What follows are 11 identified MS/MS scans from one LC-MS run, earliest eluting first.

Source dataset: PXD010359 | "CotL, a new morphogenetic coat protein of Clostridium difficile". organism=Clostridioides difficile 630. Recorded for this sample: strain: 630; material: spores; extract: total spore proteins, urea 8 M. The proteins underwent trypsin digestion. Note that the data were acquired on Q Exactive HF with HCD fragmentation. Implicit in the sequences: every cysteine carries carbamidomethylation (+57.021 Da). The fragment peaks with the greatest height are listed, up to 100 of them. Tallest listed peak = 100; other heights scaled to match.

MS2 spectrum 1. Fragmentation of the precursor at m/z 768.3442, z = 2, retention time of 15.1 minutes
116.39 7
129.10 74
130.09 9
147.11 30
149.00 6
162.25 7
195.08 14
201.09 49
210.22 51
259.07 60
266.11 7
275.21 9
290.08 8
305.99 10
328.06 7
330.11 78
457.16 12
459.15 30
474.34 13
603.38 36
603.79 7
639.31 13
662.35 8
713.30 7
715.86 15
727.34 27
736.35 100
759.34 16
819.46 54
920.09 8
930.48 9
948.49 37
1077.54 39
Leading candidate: [Gln->pyro-Glu]-QM[Oxidation]AEEETDEAKKK - high
Assigned peaks:
- y1-H2O, 129.10
- y1-NH3, 130.09
- y1, 147.11
- b2-CH4SO, 195.08
- int(AE), 201.09
- b2, 259.07
- b3-CH4SO, 266.11
- y2, 275.21
- b3, 330.11
- b4, 459.15
- y4, 474.34
- y5, 603.38
- y10++, 603.79
- y11++, 639.31
- prec-CH4SO++, 736.35
- prec-H2O++, 759.34
- y7, 819.46
- y8-H2O, 930.48
- y8, 948.49
- y9, 1077.54

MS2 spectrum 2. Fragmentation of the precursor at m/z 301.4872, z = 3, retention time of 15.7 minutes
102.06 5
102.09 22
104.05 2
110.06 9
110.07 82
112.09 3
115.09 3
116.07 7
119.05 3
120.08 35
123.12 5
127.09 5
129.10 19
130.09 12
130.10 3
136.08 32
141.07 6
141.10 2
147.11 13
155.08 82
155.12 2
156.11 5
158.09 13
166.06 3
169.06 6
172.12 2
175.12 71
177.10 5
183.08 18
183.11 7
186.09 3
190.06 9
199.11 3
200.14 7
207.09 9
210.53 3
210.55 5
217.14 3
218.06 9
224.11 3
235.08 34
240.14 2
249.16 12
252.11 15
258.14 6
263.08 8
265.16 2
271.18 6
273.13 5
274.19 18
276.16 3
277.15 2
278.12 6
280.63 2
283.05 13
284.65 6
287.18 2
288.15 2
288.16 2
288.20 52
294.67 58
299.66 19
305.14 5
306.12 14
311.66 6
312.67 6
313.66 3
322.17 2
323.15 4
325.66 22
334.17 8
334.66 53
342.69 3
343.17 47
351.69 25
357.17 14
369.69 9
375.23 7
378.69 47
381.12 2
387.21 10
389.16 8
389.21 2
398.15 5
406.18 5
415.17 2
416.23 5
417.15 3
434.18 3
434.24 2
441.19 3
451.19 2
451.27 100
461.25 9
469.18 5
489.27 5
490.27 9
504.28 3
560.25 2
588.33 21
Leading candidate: EANHYIR - very high
Assigned peaks:
- a1, 102.06
- Imm-H, 110.07
- Imm-R-NH3, 112.09
- Imm-Y, 136.08
- y1-NH3, 158.09
- y1, 175.12
- b2-H2O, 183.08
- int(AN), 186.09
- int(NH-CO), 224.11
- int(YI-CO), 249.16
- int(NH), 252.11
- y2-NH3, 271.18
- int(YI), 277.15
- y2, 288.20
- y4++, 294.67
- int(ANH), 323.15
- y5-NH3++, 343.17
- y5++, 351.69
- y6-NH3++, 378.69
- y6++, 387.21
- int(NHY), 415.17
- b4-H2O, 434.18
- y3-NH3, 434.24
- y3, 451.27
- y4, 588.33

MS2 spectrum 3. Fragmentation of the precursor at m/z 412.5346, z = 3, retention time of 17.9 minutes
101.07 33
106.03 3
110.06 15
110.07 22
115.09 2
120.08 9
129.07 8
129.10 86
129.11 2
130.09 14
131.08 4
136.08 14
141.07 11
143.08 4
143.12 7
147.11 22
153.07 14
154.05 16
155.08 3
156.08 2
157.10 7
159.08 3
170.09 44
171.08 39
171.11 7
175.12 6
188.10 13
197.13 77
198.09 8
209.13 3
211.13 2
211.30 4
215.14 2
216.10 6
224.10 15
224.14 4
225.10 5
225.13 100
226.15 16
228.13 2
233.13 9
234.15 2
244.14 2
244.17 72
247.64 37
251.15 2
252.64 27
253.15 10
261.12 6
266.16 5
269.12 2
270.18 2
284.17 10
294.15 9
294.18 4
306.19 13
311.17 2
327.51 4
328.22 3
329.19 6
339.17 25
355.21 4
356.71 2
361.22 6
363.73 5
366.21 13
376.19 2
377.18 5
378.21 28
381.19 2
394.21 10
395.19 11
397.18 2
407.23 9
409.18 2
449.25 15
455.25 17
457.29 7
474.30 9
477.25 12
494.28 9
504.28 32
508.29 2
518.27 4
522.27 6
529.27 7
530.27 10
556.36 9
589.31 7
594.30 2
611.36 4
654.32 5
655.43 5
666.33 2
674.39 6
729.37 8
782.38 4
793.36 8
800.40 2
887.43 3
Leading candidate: GVGASAGM[Oxidation]AYAHK - very high
Assigned peaks:
- Imm-H, 110.07
- a2, 129.10
- y1-NH3, 130.09
- Imm-Y, 136.08
- y1, 147.11
- b2, 157.10
- y2-H2O, 266.16
- y2, 284.17
- y3, 355.21
- y7++, 397.18
- y4, 518.27
- y5, 589.31
- y7, 793.36
- y8-CH4SO, 800.40
- y9-CH4SO, 887.43

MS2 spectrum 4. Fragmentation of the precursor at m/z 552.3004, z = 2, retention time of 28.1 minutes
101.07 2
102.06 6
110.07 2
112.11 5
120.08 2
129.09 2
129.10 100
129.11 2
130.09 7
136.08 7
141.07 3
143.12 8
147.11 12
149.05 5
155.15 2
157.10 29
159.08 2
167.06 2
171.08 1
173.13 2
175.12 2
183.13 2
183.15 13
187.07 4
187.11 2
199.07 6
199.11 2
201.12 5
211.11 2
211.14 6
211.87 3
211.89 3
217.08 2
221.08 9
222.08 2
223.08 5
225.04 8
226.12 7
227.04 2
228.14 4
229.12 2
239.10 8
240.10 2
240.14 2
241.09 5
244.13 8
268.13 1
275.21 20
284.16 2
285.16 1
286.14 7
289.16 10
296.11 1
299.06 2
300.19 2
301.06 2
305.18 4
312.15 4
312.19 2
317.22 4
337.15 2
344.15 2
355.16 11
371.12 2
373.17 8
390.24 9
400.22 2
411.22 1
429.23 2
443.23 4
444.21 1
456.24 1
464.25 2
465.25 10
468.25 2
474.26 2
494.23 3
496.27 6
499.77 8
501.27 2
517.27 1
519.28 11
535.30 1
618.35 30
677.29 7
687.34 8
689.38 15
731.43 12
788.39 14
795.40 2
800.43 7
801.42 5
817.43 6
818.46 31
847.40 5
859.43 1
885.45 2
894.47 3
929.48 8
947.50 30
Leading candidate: GVESIVEDKK - very high
Assigned peaks:
- Imm-E, 102.06
- a2, 129.10
- y1-NH3, 130.09
- y1, 147.11
- b2, 157.10
- int(SI-CO), 173.13
- int(ES-H2O), 199.07
- int(SI), 201.12
- int(VE-H2O), 211.11
- int(ES), 217.08
- int(VE), 229.12
- int(DK), 244.13
- b3-H2O, 268.13
- y2, 275.21
- b3, 286.14
- int(SIV), 300.19
- int(VED), 344.15
- b4-H2O, 355.16
- b4, 373.17
- y3, 390.24
- int(VESI), 429.23
- y8-H2O++, 465.25
- y8++, 474.26
- y4-H2O, 501.27
- y4, 519.28
- y5, 618.35
- y6, 731.43
- y7, 818.46
- y8, 947.50

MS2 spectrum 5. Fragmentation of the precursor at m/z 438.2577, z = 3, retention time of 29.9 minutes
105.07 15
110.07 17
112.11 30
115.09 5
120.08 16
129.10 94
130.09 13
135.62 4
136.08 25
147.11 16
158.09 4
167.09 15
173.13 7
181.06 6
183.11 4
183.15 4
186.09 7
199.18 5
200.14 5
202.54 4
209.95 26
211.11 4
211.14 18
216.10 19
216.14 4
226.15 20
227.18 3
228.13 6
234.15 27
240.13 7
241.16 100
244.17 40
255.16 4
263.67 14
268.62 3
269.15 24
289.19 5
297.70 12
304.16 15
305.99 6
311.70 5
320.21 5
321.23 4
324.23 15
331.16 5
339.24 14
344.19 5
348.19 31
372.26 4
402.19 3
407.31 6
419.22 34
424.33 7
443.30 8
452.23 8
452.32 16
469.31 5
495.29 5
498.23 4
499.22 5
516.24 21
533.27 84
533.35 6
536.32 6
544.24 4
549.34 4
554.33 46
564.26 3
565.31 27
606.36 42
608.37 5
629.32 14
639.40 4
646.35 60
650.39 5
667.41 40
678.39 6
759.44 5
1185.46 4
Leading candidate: SQKPLILNANSK - very high
Assigned peaks:
- y1-H2O, 129.10
- y1-NH3, 130.09
- y1, 147.11
- b2, 216.10
- y2-H2O, 216.14
- y2, 234.15
- int(PLI), 324.23
- y3-NH3, 331.16
- int(KPL), 339.24
- b3, 344.19
- y3, 348.19
- y4-NH3, 402.19
- y4, 419.22
- int(KPLI), 452.32
- y5-NH3, 516.24
- y5, 533.27
- b5-H2O, 536.32
- y10++, 549.34
- b5, 554.33
- y6-NH3, 629.32
- y6, 646.35
- b6-NH3, 650.39
- b6, 667.41
- y7, 759.44

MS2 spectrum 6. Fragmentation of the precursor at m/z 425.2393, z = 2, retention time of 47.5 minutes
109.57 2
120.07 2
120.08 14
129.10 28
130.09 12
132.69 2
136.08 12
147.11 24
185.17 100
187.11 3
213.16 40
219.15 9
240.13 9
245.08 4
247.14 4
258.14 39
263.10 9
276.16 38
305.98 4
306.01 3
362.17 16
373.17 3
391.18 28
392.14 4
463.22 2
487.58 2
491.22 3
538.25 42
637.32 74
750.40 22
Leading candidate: VLVFDEK - very high
Assigned peaks:
- Imm-F, 120.08
- y1-H2O, 129.10
- y1-NH3, 130.09
- y1, 147.11
- a2, 185.17
- b2, 213.16
- int(VF-CO), 219.15
- int(DE), 245.08
- int(VF), 247.14
- y2-H2O, 258.14
- int(FD), 263.10
- y2, 276.16
- int(VFD), 362.17
- y3-H2O, 373.17
- y3, 391.18
- int(FDE), 392.14
- int(VFDE), 491.22
- y4, 538.25
- y5, 637.32
- y6, 750.40

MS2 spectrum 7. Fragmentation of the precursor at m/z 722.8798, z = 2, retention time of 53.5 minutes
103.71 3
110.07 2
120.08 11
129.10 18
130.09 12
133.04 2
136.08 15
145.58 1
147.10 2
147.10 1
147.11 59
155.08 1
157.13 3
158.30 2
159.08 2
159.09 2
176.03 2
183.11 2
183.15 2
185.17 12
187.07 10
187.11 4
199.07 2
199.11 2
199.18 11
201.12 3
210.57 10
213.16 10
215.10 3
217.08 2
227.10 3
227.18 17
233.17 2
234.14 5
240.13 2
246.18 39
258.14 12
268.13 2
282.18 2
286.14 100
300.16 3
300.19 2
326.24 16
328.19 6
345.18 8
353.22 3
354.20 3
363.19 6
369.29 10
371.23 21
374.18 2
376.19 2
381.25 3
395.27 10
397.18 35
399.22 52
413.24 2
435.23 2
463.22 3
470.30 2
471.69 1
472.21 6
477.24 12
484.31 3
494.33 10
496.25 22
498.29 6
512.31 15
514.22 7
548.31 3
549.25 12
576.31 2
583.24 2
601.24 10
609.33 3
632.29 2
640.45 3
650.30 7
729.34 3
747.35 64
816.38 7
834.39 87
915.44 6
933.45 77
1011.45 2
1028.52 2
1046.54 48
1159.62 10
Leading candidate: ADVIIVSPTGEESK - very high
Assigned peaks:
- y1-H2O, 129.10
- y1-NH3, 130.09
- y1, 147.11
- a2, 159.08
- int(VI-CO), 185.17
- b2, 187.07
- int(VS), 187.11
- int(ES-H2O), 199.07
- int(PT), 199.11
- int(II-CO), 199.18
- int(VI), 213.16
- int(DV), 215.10
- int(ES), 217.08
- int(II), 227.18
- y2, 234.14
- a3, 258.14
- b3-H2O, 268.13
- int(IVS-H2O), 282.18
- b3, 286.14
- int(IVS), 300.19
- int(VII), 326.24
- int(DVI), 328.19
- y3-H2O, 345.18
- y3, 363.19
- a4, 371.23
- y7++, 374.18
- b4, 399.22
- a5, 484.31
- b5, 512.31
- int(PTGEE), 514.22
- y5, 549.25
- int(PTGEES), 601.24
- y6-H2O, 632.29
- y6, 650.30
- y7-H2O, 729.34
- y7, 747.35
- y8-H2O, 816.38
- y8, 834.39
- y9-H2O, 915.44
- y9, 933.45
- y10-H2O, 1028.52
- y10, 1046.54
- y11, 1159.62

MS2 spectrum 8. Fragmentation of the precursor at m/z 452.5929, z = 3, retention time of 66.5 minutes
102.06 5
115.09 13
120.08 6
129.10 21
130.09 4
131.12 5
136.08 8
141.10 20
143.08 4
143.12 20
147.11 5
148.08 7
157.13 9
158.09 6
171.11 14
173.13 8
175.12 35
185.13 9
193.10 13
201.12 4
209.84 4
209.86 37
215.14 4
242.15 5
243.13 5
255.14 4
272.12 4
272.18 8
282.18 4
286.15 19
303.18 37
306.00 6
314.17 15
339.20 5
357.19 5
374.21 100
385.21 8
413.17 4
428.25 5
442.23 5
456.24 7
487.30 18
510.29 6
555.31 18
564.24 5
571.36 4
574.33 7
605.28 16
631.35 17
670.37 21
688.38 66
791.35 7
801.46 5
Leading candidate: VALEAAIGGSIAGAR - very high
Assigned peaks:
- Imm-E, 102.06
- int(AA-CO), 115.09
- int(AA), 143.08
- a2, 143.12
- int(AL-CO), 157.13
- y1-NH3, 158.09
- b2, 171.11
- int(SI-CO), 173.13
- y1, 175.12
- int(AL), 185.13
- int(SI), 201.12
- int(AIG), 242.15
- int(LE), 243.13
- int(EAA), 272.12
- y3-NH3, 286.15
- y3, 303.18
- int(ALE), 314.17
- y4-NH3, 357.19
- y4, 374.21
- int(ALEA), 385.21
- y5, 487.30
- b6, 555.31
- y6, 574.33
- y7, 631.35
- y8-H2O, 670.37
- y8, 688.38
- y9, 801.46

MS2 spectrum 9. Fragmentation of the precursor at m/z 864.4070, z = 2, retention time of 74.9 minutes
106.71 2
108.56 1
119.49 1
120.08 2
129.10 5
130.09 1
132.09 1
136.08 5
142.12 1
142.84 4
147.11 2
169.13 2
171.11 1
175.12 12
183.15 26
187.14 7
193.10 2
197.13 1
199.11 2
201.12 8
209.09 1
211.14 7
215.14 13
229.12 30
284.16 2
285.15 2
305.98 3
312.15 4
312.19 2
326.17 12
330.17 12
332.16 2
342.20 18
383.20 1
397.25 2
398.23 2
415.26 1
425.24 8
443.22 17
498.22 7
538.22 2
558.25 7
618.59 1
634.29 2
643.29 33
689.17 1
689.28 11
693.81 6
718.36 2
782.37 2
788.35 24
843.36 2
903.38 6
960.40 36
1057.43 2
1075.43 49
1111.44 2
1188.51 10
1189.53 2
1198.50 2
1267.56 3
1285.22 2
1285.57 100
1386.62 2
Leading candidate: IDLTPIDGDVMDMHR - very high
Assigned peaks:
- int(TP-CO), 171.11
- y1, 175.12
- int(PI-CO), 183.15
- int(LT-CO), 187.14
- int(LT-H2O), 197.13
- int(TP), 199.11
- a2, 201.12
- int(PI), 211.14
- int(LT), 215.14
- b2, 229.12
- int(PID), 326.17
- int(DLT), 330.17
- b3, 342.20
- int(PIDG), 383.20
- b4-H2O, 425.24
- y3, 443.22
- int(PIDGD), 498.22
- y9++, 538.22
- y4, 558.25
- y11-H2O++, 634.29
- y11++, 643.29
- y5, 689.28
- y12++, 693.81
- y6, 788.35
- y7, 903.38
- y8, 960.40
- y9-H2O, 1057.43
- y9, 1075.43
- y10, 1188.51
- y11, 1285.57
- y12, 1386.62

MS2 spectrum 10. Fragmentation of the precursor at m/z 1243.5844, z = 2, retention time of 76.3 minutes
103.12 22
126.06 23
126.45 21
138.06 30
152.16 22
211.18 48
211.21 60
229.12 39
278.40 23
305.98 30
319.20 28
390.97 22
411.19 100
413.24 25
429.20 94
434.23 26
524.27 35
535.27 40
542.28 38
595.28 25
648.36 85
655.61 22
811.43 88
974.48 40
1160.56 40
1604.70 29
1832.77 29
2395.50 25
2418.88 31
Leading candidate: EALDLLNNNNSQGEYYLTDTAK - high
Assigned peaks:
- int(LD), 229.12
- y3, 319.20
- b4-H2O, 411.19
- int(ALDL), 413.24
- b4, 429.20
- y4, 434.23
- b5-H2O, 524.27
- y5, 535.27
- b5, 542.28
- y6, 648.36
- y7, 811.43
- y8, 974.48
- y10, 1160.56

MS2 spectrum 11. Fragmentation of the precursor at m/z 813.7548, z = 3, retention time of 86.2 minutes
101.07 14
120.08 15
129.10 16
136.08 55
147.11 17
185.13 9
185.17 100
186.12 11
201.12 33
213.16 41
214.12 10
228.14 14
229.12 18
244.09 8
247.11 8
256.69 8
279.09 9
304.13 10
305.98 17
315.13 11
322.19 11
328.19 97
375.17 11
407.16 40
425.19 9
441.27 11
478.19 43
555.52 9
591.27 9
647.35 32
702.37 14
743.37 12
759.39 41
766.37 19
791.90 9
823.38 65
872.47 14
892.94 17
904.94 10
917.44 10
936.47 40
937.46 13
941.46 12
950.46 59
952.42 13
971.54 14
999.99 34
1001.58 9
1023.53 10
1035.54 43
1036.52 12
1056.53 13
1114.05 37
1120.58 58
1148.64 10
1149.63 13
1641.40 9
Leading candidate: LVDLVDSDDTEHVEEKIEILK - high
Assigned peaks:
- y1-H2O, 129.10
- y1, 147.11
- a2, 185.17
- b2, 213.16
- b3, 328.19
- b4, 441.27
- y13++, 791.90
- y15++, 892.94
- y16-H2O++, 941.46
- y16++, 950.46
- y17++, 999.99
- y8, 1001.58
- y18++, 1056.53
- y19++, 1114.05
Further peaks fit a co-eluting peptide: YDQAIVIGPMIM[Oxidation]MK, 2+, precursor 813.41. Ions: b2 279.09, y3 425.19, y7 823.38, y8 936.47, y9 1035.54